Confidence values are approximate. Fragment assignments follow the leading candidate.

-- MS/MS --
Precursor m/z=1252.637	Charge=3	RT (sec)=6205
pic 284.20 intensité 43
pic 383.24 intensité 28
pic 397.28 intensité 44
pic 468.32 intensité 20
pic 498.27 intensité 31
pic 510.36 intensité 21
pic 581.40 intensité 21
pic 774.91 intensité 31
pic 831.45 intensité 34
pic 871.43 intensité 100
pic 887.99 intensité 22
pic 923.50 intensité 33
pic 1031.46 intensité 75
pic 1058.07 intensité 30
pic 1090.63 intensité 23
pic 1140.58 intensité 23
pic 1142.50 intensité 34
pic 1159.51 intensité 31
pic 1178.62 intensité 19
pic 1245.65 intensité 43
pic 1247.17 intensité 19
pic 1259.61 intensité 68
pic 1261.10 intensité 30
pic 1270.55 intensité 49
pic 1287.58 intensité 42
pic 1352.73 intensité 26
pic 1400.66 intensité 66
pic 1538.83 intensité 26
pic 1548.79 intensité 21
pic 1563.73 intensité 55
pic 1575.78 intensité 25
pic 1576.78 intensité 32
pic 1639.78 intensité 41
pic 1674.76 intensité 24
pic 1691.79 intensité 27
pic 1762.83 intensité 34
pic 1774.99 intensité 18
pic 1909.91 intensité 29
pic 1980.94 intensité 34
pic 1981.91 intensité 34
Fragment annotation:
- 383.24: y3 +HVK
- 498.27: y4 +D
- 871.43: y7 +PFE
- 1031.46: y8 +C[Carbamidomethyl]
- 1159.51: y9 +Q
- 1287.58: y10 +Q
- 1400.66: y11 +L
- 1563.73: y12 +Y
- 1691.79: y13 +Q
- 1762.83: y14 +A
- 1909.91: y15 +F
- 1980.94: y16 +A
- 1245.65: y21^2+
- 1178.62: b20^2+
- 1142.50: y9-NH3
- 1270.55: y10-NH3
- 1674.76: y13-NH3
- 284.20: ALV internal
- 397.28: ALVL internal
Match: FK[Carboxymethyl]DLGEENFKALVLIAFAQYLQQC[Carbamidomethyl]PFEDHVK
Confidence in the match: 0.20
Other contenders: FKDLGEENFK[Carboxymethyl]ALVLIAFAQYLQQC[Carbamidomethyl]PFEDHVK - 0.15
These differ only in where the modification sits.

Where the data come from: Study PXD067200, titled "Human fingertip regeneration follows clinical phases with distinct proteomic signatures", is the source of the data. Sample source (organism): Homo sapiens. Wound fluid proteins separated by gel; gel regions excised, reduced, alkylated, in-gel trypsin digested; retention time peptide standards spiked; nano-LC with trap column, 90 min gradient; Q Exactive HF data-dependent acquisition, label-free. Conditions of this sample: material: wound fluid; clinical group: fingertip amputation wound; treatment: silicone finger cap. enzyme=trypsin. The data come from Q Exactive HF.